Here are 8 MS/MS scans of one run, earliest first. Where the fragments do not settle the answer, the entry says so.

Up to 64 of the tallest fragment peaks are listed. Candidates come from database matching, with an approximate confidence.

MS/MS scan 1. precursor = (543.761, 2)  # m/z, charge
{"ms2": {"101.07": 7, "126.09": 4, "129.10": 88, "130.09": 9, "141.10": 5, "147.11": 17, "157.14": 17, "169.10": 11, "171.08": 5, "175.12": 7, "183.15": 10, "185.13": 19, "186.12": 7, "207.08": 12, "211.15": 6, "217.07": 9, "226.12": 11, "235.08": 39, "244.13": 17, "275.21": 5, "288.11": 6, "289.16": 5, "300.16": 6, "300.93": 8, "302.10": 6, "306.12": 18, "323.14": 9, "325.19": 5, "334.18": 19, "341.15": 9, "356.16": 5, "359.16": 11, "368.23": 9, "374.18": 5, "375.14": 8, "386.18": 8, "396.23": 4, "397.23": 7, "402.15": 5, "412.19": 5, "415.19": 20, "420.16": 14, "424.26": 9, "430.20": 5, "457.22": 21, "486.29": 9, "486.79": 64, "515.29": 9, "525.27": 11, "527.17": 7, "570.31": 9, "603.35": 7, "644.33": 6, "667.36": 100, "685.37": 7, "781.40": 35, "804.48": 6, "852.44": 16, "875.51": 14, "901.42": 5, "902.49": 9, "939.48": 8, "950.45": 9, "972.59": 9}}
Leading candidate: M[Oxidation]SANPIAN[Ammonia-loss]GGR [75%]; anything else [25%]
Measured neutral mass: 1085.507 Da
What each peak is: y(7) 667.36 | b(2) 235.08 | y(8) 781.40 | y(5) 457.22 | y(7)^2+ 334.18 | b(3) 306.12 | y(9) 852.44 | b(4) 420.16 | a(2) 207.08 | b(2)-18 217.07 | y(6) 570.31 | y(10) 939.48 | y(4) 386.18 | y(1) 175.12 | b(3)-18 288.11 | int. NPI 325.19 | b(4)-64 356.16 | b(2)-64 171.08 | b(4)-18 402.15 | y(3) 289.16 | int. ANPI 396.23

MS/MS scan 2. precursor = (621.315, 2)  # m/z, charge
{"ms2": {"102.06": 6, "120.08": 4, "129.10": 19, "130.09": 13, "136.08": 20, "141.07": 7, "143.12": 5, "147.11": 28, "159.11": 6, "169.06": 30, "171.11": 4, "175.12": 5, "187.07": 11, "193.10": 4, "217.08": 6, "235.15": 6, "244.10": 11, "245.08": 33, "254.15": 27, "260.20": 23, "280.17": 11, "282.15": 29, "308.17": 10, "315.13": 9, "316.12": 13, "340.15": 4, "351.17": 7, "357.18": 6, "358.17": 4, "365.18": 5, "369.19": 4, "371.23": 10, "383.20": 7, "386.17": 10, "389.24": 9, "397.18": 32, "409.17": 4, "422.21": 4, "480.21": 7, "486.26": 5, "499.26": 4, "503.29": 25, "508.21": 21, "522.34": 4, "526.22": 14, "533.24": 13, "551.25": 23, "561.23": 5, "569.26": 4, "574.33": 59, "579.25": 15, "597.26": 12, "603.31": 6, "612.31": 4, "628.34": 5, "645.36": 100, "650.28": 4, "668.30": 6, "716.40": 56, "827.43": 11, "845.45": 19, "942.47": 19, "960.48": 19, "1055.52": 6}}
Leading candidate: EGLD[Dehydrated]EAAANELK [70%]; E[Dehydrated]GLDEAAANELK [10%]; anything else [20%]
Localization is not certain.
Measured neutral mass: 1240.615 Da
What each peak is for the leading candidate: y(6) 645.36 | y(5) 574.33 | y(7) 716.40 | b(4) 397.18 | b(2)-18 169.06 | b(3)-18 282.15 | y(1) 147.11 | y(4) 503.29 | y(2) 260.20 | b(5)-18 508.21 | y(9) 942.47 | y(8) 845.45 | y(1)-18 129.10 | b(6)-18 579.25 | b(5) 526.22 | y(1)-17 130.09 | b(6) 597.26 | int. NE 244.10 | b(2) 187.07 | y(8)-18 827.43 | y(3)-18 371.23 | int. AANE 386.17 | int. ANE 315.13 | y(3) 389.24 | b(7) 668.30 | a(1) 102.06 | int. NEL 357.18 | int. GL-28 143.12 | y(6)-17 628.34 | y(4)-17 486.26 | int. GL 171.11 | precursor-18^2+ 612.31 | b(7)-18 650.28 | a(6) 569.26 | int. LD[Dehydrated]E 340.15

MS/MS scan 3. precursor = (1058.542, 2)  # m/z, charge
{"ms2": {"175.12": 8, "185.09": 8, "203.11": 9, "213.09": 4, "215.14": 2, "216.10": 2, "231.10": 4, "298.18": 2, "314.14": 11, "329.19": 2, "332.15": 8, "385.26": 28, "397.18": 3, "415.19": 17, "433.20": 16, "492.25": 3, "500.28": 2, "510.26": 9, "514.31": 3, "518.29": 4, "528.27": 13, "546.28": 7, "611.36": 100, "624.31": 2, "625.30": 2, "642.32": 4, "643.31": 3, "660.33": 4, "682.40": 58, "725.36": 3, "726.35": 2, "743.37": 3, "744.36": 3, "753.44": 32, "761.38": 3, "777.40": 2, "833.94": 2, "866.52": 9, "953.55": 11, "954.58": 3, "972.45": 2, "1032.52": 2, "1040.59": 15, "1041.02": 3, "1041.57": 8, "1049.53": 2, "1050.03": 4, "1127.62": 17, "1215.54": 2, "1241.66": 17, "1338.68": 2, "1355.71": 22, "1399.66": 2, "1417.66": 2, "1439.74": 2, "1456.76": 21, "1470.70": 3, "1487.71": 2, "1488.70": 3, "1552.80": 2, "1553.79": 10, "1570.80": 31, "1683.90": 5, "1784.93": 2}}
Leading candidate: none found
Measured neutral mass: 2115.069 Da

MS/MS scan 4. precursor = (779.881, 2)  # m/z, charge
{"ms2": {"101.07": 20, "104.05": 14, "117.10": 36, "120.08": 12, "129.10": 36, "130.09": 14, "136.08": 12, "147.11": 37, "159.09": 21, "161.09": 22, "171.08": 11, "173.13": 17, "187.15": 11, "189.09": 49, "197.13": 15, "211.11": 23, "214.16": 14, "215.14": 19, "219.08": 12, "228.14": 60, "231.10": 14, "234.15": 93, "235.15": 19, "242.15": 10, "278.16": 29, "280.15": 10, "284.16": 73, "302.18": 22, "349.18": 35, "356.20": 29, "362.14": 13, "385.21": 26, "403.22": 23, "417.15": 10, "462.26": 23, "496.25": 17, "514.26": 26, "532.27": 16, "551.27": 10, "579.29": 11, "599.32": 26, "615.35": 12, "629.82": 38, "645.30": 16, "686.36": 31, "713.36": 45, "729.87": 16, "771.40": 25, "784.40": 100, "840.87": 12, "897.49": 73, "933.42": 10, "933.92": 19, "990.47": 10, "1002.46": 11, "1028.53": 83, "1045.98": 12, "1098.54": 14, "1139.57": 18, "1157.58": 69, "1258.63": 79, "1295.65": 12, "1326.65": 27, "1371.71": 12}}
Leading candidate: unidentified
Measured neutral mass: 1557.747 Da

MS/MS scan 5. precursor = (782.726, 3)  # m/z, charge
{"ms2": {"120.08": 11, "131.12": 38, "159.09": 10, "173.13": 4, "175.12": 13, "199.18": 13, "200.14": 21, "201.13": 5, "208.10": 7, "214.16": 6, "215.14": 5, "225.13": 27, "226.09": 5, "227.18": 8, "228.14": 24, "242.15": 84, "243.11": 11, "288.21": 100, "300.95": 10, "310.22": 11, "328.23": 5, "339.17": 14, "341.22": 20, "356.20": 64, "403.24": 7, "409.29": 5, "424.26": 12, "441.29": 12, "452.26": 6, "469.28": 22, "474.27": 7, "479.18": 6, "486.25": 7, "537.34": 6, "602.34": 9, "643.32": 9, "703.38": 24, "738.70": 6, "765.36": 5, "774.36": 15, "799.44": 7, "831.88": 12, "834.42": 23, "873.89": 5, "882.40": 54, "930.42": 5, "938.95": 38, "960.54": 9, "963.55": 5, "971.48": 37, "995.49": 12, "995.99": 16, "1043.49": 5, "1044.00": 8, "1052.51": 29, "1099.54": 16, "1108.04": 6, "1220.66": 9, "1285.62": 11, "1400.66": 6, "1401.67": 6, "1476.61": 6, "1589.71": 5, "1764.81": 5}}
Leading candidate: IQNLITDFDWQHMTQADLR at M+1 [99%]
Molecular formula: C103H157N29O32S
Intensity explained: 83%
Bond coverage: 17 of 18
Source protein: Adenine-specific methyltransferase (C122C_0839, A0A9Q3SZE5)
Measured neutral mass: 2345.156 Da (M+1 peak)
Residues the ladder does not order: I1-Q2
What each peak is: y(2) 288.21 | b(2) 242.15 | b(3) 356.20 | y(14)^2+ 882.40 | y(15)^2+ 938.95 | y(8) 971.48 | y(17)^2+ 1052.51 | b(2)-17 225.13 | int. NL 228.14 | y(6) 703.38 | y(7) 834.42 | b(4) 469.28 | int. NL-28 200.14 | int. NLI 341.22 | y(9) 1099.54 | y(16)^2+ M+1 995.99 | y(12)^2+ 774.36 | b(3)-17 339.17 | int. LI-28 199.18 | y(1) 175.12 | a(4) 441.29 | y(16)^2+ 995.49 | y(13)^2+ 831.88 | int. QN 243.11 | y(10) 1285.62 | imm. F 120.08 | imm. W 159.09 | y(10)^2+ 643.32 | y(5) 602.34 | int. LI 227.18 | y(17)-17^2+ 1044.00 | y(3) 403.24 | y(8)^2+ 486.25 | y(4) 474.27 | a(2) 214.16 | y(18)-17^2+ 1108.04 | int. TDFD 479.18 | y(11) 1400.66 | b(4)-17 452.26 | int. IT 215.14 | y(12)-18^2+ 765.36 | y(14)-17^2+ 873.89

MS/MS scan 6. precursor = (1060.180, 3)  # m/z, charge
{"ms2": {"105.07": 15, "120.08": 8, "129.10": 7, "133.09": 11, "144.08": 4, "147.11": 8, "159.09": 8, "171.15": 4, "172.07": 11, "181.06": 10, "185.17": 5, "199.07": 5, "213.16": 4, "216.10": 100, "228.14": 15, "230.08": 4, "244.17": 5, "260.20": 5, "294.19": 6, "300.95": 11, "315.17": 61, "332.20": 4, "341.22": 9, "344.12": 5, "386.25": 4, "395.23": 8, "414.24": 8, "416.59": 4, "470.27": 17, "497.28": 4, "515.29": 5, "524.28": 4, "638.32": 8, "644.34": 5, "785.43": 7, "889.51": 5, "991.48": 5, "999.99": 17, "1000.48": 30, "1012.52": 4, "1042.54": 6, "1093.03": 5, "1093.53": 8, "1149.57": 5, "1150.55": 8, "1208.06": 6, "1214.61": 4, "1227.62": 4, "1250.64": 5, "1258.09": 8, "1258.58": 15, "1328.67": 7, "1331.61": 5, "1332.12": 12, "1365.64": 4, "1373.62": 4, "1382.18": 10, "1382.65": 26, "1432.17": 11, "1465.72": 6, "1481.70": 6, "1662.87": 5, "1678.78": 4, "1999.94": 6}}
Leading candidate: SQVVTFTDN[Deamidated]WPSYWHTSQNFINETFK at M+1 [90%]
Molecular formula: C147H201N35O45
Intensity explained: 68%
Bond coverage: 18 of 25
Measured neutral mass: 3177.518 Da (M+1 peak)
Residues the ladder does not order: S1-Q2, P11-W14, S17-Q18, N19-I21
What each peak is: b(2) 216.10 | b(3) 315.17 | y(16)^2+ M+1 1000.48 | y(22)^2+ 1382.65 | y(16)^2+ 999.99 | int. QV 228.14 | y(20)^2+ 1258.58 | y(21)^2+ 1332.12 | y(23)^2+ 1432.17 | y(18)^2+ 1150.55 | y(17)^2+ M+1 1093.53 | b(4) 414.24 | imm. W 159.09 | y(5) 638.32 | imm. F 120.08 | y(1) 147.11 | y(3) 395.23 | y(11) 1328.67 | y(1)-18 129.10 | y(24)^2+ 1481.70 | y(2) 294.19 | y(12) 1465.72 | y(19)^2+ 1208.06 | b(2)-17 199.07 | b(5) 515.29 | b(6)-18 644.34 | y(17)^2+ 1093.03 | y(16)-17^2+ 991.48 | y(22)-18^2+ 1373.62 | y(4) 524.28 | y(10) 1227.62 | a(4) 386.25 | y(8) 1012.52 | b(5)-18 497.28

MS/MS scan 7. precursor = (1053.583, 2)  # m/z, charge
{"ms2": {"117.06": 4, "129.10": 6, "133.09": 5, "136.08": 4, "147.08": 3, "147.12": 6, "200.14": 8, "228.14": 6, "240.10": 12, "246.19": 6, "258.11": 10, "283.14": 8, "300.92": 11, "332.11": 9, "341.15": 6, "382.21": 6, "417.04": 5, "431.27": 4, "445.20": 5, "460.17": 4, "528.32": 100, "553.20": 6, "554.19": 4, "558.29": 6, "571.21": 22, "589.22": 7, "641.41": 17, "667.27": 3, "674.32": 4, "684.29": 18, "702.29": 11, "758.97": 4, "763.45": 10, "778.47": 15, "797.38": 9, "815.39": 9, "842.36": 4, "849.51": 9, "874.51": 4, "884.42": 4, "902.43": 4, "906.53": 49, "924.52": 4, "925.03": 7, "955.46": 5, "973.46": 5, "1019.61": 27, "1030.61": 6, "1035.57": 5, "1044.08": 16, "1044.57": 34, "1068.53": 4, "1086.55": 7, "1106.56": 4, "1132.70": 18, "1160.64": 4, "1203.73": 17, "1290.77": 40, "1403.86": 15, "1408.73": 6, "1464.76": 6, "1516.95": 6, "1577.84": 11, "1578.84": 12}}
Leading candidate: EQTDN[Deamidated]LLSALLGAHLPGQVK at M+1 [90%]
Molecular formula: C92H153N25O31
Intensity explained: 86%
Bond coverage: 15 of 19
Source protein: Homoserine kinase (thrB, A0A9Q3SXY0)
Measured neutral mass: 2105.151 Da (M+1 peak)
Residues the ladder does not order: E1-Q2, T3-N5, G17-Q18
What each peak is: y(5) 528.32 | y(9) 906.53 | y(13) 1290.77 | precursor-17^2+ 1044.57 | y(10) 1019.61 | b(5)-18 571.21 | y(11) 1132.70 | b(6)-18 684.29 | y(6) 641.41 | y(12) 1203.73 | precursor-18^2+ 1044.08 | y(7) 778.47 | y(14) 1403.86 | b(2)-18 240.10 | b(15) M+1 1578.84 | b(15) 1577.84 | b(6) 702.29 | b(2) 258.11 | int. TDN[Deamidated] 332.11 | y(8) 849.51 | b(7) 815.39 | b(7)-18 797.38 | int. QV-28 200.14 | int. PGQ 283.14 | y(18)^2+ M+1 925.03 | b(5) 589.22 | b(10) 1086.55 | b(14) 1464.76 | y(1)-18 129.10 | b(3)-18 341.15 | int. QV 228.14 | y(2) 246.19 | int. PGQV 382.21 | y(1) 147.12 | y(15) 1516.95 | b(9)-18 955.46 | int. TDN[Deamidated]L 445.20 | b(9) 973.46 | y(4) 431.27 | y(18)^2+ 924.52 | b(8)-18 884.42 | b(8) 902.43 | b(10)-18 1068.53 | y(15)^2+ 758.97

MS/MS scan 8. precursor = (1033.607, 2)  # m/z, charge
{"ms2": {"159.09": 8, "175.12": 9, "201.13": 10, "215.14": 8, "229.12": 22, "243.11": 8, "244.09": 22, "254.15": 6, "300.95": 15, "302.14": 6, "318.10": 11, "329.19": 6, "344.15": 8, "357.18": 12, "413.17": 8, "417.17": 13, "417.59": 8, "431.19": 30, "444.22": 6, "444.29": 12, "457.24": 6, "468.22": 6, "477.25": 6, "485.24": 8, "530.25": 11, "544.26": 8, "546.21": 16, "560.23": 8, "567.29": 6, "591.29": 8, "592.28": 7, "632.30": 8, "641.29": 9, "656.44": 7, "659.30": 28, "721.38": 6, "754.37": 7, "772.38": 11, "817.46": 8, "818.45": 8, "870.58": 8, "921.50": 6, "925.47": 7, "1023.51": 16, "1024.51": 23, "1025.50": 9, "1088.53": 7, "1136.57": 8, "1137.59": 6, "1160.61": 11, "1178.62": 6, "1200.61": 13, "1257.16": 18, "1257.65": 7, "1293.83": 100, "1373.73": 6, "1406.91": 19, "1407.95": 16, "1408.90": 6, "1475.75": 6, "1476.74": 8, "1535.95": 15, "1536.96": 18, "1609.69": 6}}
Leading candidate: LDSDVELPLNVTIIVSPLK at M+1 [90%]
Molecular formula: C94H161N21O30
Intensity explained: 48%
Bond coverage: 8 of 18
Source protein: Ribosomal RNA small subunit methyltransferase E (C122C_1222, A0A9Q3SWY0)
Measured neutral mass: 2065.199 Da (M+1 peak)
Residues the ladder does not order: L1-D2, S3-D4, P8-V11, T12-I13, I14-V15, S16-K19
What each peak is: y(12) 1293.83 | b(4) 431.19 | b(6) 659.30 | b(2) 229.12 | y(13) 1406.91 | y(14) M+1 1536.96 | y(14) 1535.95 | int. DSDV 417.17 | y(4) 444.29 | b(7) 772.38 | b(5) 530.25 | int. DSD 318.10 | a(2) 201.13 | b(6)-18 641.29 | b(4)-18 413.17 | y(8) 870.58 | int. DVE 344.15 | y(6) 656.44 | b(7)-18 754.37 | int. DVEL 457.24 | int. SDV 302.14 | b(11)-17 1178.62

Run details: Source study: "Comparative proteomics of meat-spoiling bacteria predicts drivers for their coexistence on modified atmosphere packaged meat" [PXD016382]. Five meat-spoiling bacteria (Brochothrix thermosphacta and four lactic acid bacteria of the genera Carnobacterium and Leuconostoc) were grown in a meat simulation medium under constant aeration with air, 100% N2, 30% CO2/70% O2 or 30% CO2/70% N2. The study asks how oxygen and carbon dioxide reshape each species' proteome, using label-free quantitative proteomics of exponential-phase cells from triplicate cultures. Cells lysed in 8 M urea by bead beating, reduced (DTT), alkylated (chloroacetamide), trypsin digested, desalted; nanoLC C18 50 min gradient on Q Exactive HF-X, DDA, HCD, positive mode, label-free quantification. Recorded for this sample: material: bacterial cells; medium: meat simulation medium; time: exponential growth phase. Enzyme: trypsin. Data were collected with HCD fragmentation on Q Exactive HF-X.